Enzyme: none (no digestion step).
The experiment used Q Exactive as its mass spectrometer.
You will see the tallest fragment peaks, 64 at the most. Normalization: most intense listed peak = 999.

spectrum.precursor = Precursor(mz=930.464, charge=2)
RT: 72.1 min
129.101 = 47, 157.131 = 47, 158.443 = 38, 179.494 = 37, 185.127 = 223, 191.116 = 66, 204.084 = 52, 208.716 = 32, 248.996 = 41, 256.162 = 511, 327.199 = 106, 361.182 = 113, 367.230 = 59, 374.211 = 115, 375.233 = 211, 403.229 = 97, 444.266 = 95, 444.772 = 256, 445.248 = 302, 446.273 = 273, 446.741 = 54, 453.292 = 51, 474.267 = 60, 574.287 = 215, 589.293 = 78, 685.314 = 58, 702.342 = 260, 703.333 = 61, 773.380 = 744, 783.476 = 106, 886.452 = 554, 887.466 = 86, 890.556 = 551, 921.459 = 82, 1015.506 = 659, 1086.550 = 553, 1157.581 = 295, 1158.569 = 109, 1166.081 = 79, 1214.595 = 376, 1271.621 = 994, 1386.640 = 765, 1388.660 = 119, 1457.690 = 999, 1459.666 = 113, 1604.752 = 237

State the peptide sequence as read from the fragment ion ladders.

At charge 2+, a precursor m/z of 930.464 gives a neutral mass of 1858.913 Da.

From the C-terminus, the y series, with water plus one proton (19.018) as its origin:
y(n) 374.211: +355.193 = an unassigned stretch
y(n) 445.248: +71.037 = A
y(n) 574.287: +129.039 = E
y(n) 702.342: +128.055 = Q
y(n) 773.380: +71.038 = A
y(n) 1015.506: +242.126 = possibly E + L/I, or K + N (order not shown)
y(n) 1086.550: +71.044 = A
y(n) 1157.581: +71.031 = A
y(n) 1214.595: +57.014 = G
y(n) 1271.621: +57.026 = G
y(n) 1386.640: +115.019 = D
y(n) 1457.690: +71.050 = A
y(n) 1604.752: +147.062 = F
Gap from the last y ion to MH+: 255.17 = possibly R + V (order not shown)

b ladder from the N-terminus, baseline proton = 1.007:
b2 185.127: +184.120 = possibly A + L/I (order not shown)
b3 256.162: +71.035 = A
b4 403.229: +147.067 = F
b5 474.267: +71.038 = A
b6 589.293: +115.026 = D
b(n) 703.333: +114.040 = a gap consistent with N, or G + G
b(n) 1158.569: +455.236 = an unassigned stretch

Sequence with mass gaps: <184.120>AFADGGAA<242.126>AQEA<355.193>.

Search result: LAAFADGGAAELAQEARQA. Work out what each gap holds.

LA weighs 184.121, for the gap of 184.120.
EL weighs 242.127, for the gap of 242.126.
RQA weighs 355.197, for the gap of 355.193.
Calculated mass 1858.917 Da; observed 1858.913 Da.

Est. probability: 0.99
Marked peaks:
157.131 a2
185.127 b2
256.162 b3
361.182 int(AAFA)
374.211 y3
375.233 a4
403.229 b4
445.248 y4
446.273 a5
474.267 b5
574.287 y5
589.293 b6
685.314 y6-17
702.342 y6
703.333 b8
773.380 y7
921.459 parent-18^2+
1015.506 y9
1086.550 y10
1157.581 y11
1158.569 b13
1214.595 y12
1271.621 y13
1386.640 y14
1457.690 y15
1604.752 y16